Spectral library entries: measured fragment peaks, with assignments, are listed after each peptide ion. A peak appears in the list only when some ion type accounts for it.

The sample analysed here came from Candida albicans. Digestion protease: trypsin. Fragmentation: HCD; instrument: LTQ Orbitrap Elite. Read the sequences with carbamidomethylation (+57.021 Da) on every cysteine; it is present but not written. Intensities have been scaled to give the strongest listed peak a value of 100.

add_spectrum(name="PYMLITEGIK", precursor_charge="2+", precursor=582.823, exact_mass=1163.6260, data=[(102.056, 15, "imm. E"), (104.054, 13, "imm. M"), (129.103, 34, "y_1-H2O"), (130.087, 24, "y_1-NH3"), (136.076, 52, "imm. Y"), (147.114, 43, "y_1"), (233.130, 100, "a_2"), (260.199, 13, "y_2"), (261.125, 53, "b_2"), (288.121, 10, "int TEG"), (317.221, 18, "y_3"), (392.166, 15, "b_3"), (446.264, 11, "y_4"), (547.313, 26, "y_5"), (660.400, 17, "y_6"), (773.482, 25, "y_7"), (904.523, 34, "y_8"), (1067.586, 21, "y_9")])
Estimated probability: 0.99